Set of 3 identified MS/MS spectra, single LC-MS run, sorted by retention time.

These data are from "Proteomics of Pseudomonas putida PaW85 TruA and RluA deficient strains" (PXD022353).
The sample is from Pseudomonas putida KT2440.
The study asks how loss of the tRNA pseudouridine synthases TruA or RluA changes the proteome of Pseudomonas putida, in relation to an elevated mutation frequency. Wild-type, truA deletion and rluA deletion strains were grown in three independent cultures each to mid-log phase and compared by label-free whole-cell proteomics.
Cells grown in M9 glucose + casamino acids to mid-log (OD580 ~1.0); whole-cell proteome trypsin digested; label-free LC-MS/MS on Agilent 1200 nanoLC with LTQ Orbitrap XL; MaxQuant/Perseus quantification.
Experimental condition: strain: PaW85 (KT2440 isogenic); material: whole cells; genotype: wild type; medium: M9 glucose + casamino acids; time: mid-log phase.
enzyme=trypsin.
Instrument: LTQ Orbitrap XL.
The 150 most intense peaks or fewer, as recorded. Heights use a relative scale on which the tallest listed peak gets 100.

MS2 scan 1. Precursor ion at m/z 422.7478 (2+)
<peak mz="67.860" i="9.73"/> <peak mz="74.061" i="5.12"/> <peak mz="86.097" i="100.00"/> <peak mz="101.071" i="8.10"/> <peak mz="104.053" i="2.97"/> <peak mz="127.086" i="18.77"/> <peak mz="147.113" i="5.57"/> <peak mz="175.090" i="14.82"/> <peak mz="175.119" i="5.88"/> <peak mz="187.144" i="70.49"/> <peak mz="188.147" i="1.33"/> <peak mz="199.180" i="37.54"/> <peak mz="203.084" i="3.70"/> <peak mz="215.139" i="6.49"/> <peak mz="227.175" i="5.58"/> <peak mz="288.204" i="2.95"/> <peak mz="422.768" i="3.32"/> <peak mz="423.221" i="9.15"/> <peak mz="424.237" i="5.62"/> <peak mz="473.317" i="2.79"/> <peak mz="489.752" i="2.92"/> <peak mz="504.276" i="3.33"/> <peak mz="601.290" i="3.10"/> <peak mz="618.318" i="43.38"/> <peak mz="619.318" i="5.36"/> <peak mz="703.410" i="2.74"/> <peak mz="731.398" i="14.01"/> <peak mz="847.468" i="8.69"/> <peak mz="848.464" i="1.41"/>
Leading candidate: ILNSELR [very likely]; or LLNSELR [long shot]
Molecular formula: C36H65N11O12
Cleavages seen: 5 of 6
From protein: Acetolactate synthase (PP_1157, Q877U6)
Location: 535-541
Stretches of unproven order: S4-E5
Fragment matches (top candidate):
  86.10 immonium L/I
  618.32 y5
  199.18 a2
  731.40 y6
  175.12 y1
  227.18 b2
  619.32 y5 isotope
  504.28 y4
  601.29 y5-17
  288.20 y2

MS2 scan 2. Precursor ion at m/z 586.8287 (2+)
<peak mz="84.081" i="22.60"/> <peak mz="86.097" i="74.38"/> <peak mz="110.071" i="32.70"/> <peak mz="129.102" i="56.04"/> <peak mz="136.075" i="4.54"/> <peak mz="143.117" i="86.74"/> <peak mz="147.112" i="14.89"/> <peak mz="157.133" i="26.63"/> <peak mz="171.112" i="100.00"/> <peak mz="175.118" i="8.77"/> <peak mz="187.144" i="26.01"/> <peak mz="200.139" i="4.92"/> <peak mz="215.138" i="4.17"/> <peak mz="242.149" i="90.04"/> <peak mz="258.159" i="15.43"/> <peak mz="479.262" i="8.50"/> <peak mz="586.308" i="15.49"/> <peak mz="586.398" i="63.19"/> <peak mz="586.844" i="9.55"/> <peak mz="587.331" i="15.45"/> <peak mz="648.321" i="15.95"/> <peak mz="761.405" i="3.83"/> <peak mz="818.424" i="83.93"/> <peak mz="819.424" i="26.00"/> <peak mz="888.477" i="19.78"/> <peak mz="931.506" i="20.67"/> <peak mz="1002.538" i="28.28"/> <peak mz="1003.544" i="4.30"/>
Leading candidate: AVALGIEDAVSK [near certain]
Molecular formula: C51H89N13O18
Cleavages seen: 6 of 11
From protein: Peptidyl-prolyl cis-trans isomerase (fklB-II, Q88M60)
Location: 60-71
Stretches of unproven order: A1-V2, E7-S11
Fragment matches:
  171.11 b2
  242.15 b3
  143.12 a2
  818.42 y8
  86.10 immonium L/I
  129.10 y1-18
  1002.54 y10
  819.42 y8 isotope
  84.08 immonium K-17
  931.51 y9
  648.32 y6
  147.11 y1
  1003.54 y10 isotope
  761.41 y7

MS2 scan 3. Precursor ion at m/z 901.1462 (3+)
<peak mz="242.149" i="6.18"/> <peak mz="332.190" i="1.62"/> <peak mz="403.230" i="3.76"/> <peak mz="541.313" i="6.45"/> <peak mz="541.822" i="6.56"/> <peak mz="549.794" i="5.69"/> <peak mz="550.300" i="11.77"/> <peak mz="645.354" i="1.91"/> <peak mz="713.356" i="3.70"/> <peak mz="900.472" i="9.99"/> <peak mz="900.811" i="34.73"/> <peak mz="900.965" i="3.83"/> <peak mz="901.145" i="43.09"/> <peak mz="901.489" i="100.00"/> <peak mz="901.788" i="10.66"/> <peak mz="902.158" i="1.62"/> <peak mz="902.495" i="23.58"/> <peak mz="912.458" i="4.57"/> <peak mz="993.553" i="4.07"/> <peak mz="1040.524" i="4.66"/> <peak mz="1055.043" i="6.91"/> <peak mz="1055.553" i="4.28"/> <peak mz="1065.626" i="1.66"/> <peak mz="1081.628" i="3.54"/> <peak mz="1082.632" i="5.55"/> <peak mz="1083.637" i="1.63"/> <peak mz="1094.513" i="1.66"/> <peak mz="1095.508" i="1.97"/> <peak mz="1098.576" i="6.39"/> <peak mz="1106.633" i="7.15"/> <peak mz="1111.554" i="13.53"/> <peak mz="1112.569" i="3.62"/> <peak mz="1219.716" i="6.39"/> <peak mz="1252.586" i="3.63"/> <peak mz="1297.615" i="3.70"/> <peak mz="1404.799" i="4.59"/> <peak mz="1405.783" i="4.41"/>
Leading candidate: AVALAGRQPELLGQWAQAQYFAANK [near certain]
Molecular formula: C123H189N35O34
Cleavages seen: 12 of 24
From protein: Cytochrome c-type biogenesis protein (cycH, A0A140FWM3)
Location: 176-200
Stretches of unproven order: A1-A3, L4-E10, G13-Q14, A18-Q19, A23-K25
Fragment matches:
  901.15 p^3
  1111.55 y10
  550.30 y5
  1106.63 b11
  1219.72 b12
  242.15 b3
  1040.52 y9
  1404.80 b14
  912.46 y8
  993.55 b10
  403.23 y4
  1297.62 y11
  713.36 y6
  1095.51 y10-17 isotope
  1094.51 y10-17
  332.19 y3